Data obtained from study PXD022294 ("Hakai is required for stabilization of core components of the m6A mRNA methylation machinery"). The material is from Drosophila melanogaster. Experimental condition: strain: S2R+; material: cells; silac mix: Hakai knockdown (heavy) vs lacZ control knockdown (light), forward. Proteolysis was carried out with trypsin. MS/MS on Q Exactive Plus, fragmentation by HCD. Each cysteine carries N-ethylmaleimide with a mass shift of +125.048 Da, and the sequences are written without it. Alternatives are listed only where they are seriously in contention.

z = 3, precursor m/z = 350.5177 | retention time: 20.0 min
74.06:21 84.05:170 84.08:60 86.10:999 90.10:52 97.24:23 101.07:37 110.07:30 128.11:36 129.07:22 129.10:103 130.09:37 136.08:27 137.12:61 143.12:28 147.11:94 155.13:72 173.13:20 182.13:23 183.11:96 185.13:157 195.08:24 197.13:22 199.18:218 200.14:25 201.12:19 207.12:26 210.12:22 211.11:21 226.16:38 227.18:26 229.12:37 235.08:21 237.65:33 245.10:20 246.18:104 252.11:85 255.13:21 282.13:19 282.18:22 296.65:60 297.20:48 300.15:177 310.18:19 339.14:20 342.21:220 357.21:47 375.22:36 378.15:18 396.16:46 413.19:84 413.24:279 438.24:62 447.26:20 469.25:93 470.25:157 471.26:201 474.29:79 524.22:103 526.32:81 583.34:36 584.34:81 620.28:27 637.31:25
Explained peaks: 185.13 is y1, 300.15 is y2, 413.24 is y3, 207.12 is y3++, 526.32 is y4, 252.11 is b2, 339.14 is b3, 396.16 is b4, 524.22 is b5, 637.31 is b6, 235.08 is b2-NH3, 378.15 is b4-H2O, 620.28 is b6-NH3, 199.18 is internal-LL-CO, 201.12 is internal-LD-CO, 227.18 is internal-LL, 229.12 is internal-LD, 84.05 is imm(Q-NH3), 86.10 is imm(L/I), 101.07 is imm(Q), 110.07 is imm(H)
Shortlist:
1. NHSGQLLDR[+10.0083], very high
PTMs: a heavy SILAC label on R9; Elemental formula: C36[13C]6H70N12[15N]4O15; Calculated mass: 1048.5289 Da; Error: +2.2 ppm; Intensity explained: 52%; Cleavages seen: 7 of 8; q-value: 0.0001; Neutral mass: 1048.531 Da; Residues the ladder does not order: N1-H2